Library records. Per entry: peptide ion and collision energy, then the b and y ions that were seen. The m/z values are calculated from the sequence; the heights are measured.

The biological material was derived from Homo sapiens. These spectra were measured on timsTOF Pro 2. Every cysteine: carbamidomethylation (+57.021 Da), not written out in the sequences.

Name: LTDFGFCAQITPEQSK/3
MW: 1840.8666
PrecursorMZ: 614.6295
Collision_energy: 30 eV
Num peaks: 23
246.127 762 y4++
294.653 674 y5++
345.177 745 y6++
362.203 664 y3
491.246 424 y4
534.256 490 b5
588.299 937 y5
681.324 330 b6
683.327 165 y12++
689.346 999 y6
756.861 464 y13++
802.430 789 y7
841.355 330 b7
864.898 513 y15++
912.392 384 b8
930.489 334 y8
1001.526 152 y9
1040.451 361 b9
1153.535 299 b10
1161.557 299 y10
1308.625 214 y11
1351.635 40 b12
1365.647 170 y12

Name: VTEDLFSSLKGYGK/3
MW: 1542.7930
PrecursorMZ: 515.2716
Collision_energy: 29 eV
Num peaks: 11
420.235 692 y8++
424.219 963 y4
493.769 714 y9++
550.311 999 y10++
552.314 671 y5
665.398 628 y6
672.346 892 y12++
722.870 628 y13++
752.430 514 y7
839.462 585 y8
986.531 692 y9

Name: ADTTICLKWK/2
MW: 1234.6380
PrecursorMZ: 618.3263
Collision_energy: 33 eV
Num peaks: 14
333.192 326 y2
389.167 367 b4
461.287 257 y3
502.251 175 b5
574.371 999 y4
662.281 465 b6
734.402 546 y5
775.365 347 b7
847.486 665 y6
903.460 347 b8
948.534 432 y7
1049.581 155 y8
1089.540 387 b9
1164.608 363 y9

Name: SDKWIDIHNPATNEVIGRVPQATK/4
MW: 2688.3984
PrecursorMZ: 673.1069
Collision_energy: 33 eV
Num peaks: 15
248.160 637 y2
319.198 550 y3
498.251 999 b8++
517.241 753 b4
555.272 898 b9++
630.325 521 b5
643.377 391 y6
706.896 594 y13++
745.352 565 b6
790.941 666 y15++
847.963 927 y16++
856.500 869 y8
858.436 203 b7
916.492 724 y17++
995.495 449 b8

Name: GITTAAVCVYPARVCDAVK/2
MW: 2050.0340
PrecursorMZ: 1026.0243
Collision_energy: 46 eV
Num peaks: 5
317.218 740 y3
444.245 999 b5
515.282 612 b6
1015.535 698 y9
1277.667 448 y11

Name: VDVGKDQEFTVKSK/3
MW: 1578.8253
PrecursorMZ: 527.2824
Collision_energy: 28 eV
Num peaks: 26
215.103 90 b2
234.145 130 y2
314.171 160 b3
355.216 132 y6++
362.240 164 y3
461.308 112 y4
499.287 83 b5
509.746 177 b9++
541.280 110 y9++
562.356 177 y5
605.327 85 y10++
609.804 98 b11++
614.314 113 b6
633.838 398 y11++
683.372 597 y12++
709.424 158 y6
740.886 999 y13++
742.373 140 b7
838.467 110 y7
871.416 53 b8
966.525 141 y8
1018.484 80 b9
1081.552 197 y9
1119.532 77 b10
1218.600 57 b11
1266.669 53 y11

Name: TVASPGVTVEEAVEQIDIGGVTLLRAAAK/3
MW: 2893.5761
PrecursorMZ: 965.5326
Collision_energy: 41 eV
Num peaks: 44
201.123 205 b2
272.160 311 b3
359.193 999 b4
360.224 157 y4
456.245 150 b5
513.267 198 b6
516.325 204 y5
528.830 232 y11++
585.372 256 y12++
612.335 429 b7
629.409 63 y6
642.885 225 y13++
699.427 222 y14++
713.383 218 b8
742.493 191 y7
763.457 170 y15++
812.451 150 b9
827.978 152 y16++
843.541 238 y8
877.512 150 y17++
913.031 248 y18++
941.494 150 b10
942.609 43 y9
977.552 150 y19++
999.631 45 y10
1042.073 202 y20++
1056.652 123 y11
1070.536 38 b11
1091.608 408 y21++
1141.573 138 b12
1142.131 509 y22++
1169.736 127 y12
1191.666 122 y23++
1220.176 170 y24++
1268.703 797 y25++
1284.763 86 y13
1303.705 113 b26++
1312.219 461 y26++
1339.224 100 b27++
1347.737 538 y27++
1397.271 152 y28++
1397.848 100 y14
1497.743 104 b15
1525.906 16 y15

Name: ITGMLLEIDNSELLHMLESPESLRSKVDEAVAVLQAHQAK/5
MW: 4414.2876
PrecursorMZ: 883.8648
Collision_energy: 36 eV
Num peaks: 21
346.208 882 y3
398.227 843 y7++
403.201 640 b4
483.267 882 y4
483.280 999 y9++
516.285 585 b5
554.305 460 y5
629.369 773 b6
682.363 86 y6
758.412 570 b7
795.447 546 y7
871.496 460 b8
905.958 687 b16++
962.500 211 b17++
1027.021 905 b18++
1064.621 367 y10
1100.566 991 b10
1119.063 140 b20++
1183.585 382 b21++
1246.659 819 y23++
1316.640 718 b12

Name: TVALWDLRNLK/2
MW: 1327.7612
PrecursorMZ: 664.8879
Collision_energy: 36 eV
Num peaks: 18
201.123 64 b2
260.197 56 y2
272.160 674 b3
374.240 33 y3
385.245 179 b4
530.341 175 y4
571.324 57 b5
643.425 646 y5
686.351 81 b6
758.452 513 y6
799.435 70 b7
944.531 999 y7
955.536 95 b8
1057.615 360 y8
1069.579 82 b9
1128.652 674 y9
1182.663 112 b10
1227.721 24 y10

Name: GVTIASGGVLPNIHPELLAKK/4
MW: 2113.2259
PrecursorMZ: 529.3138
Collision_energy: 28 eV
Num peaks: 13
258.145 346 b3
529.298 108 b6
572.413 324 y5
586.320 743 b7
630.377 999 y11++
643.341 312 b8
686.919 653 y12++
701.456 465 y6
742.409 420 b9
798.508 829 y7
828.459 420 b17++
935.567 187 y8
1372.831 363 y12

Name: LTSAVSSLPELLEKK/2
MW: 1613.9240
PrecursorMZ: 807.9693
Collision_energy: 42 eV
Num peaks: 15
373.208 999 b4
404.250 905 y3
472.277 617 b5
517.334 537 y4
559.309 623 b6
630.419 724 y5
646.341 510 b7
759.461 476 y6
856.514 630 y7
969.598 335 y8
1056.630 644 y9
1143.662 664 y10
1211.688 402 b12
1242.730 838 y11
1400.800 396 y13

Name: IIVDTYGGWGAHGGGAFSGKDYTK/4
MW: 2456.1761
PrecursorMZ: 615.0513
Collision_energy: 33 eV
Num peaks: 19
227.175 514 b2
356.187 311 y6++
411.224 460 y3
526.251 999 y4
654.346 440 y5
662.818 509 y13++
726.847 544 y15++
798.399 45 y7
819.887 698 y16++
830.399 109 b17++
848.397 534 y17++
876.908 188 y18++
902.426 336 b19++
958.440 282 y19++
1008.964 376 y20++
1066.477 623 y21++
1116.011 396 y22++
1130.548 297 y11
1324.628 163 y13

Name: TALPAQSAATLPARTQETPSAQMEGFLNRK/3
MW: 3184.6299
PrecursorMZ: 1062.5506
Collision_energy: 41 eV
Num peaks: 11
417.257 765 y3
454.266 606 b5
582.325 298 b6
669.357 978 b7
734.431 797 y6
912.479 744 b10
1223.629 744 y22++
1259.148 999 y23++
1302.664 967 y24++
1450.738 414 y27++
1507.280 638 y28++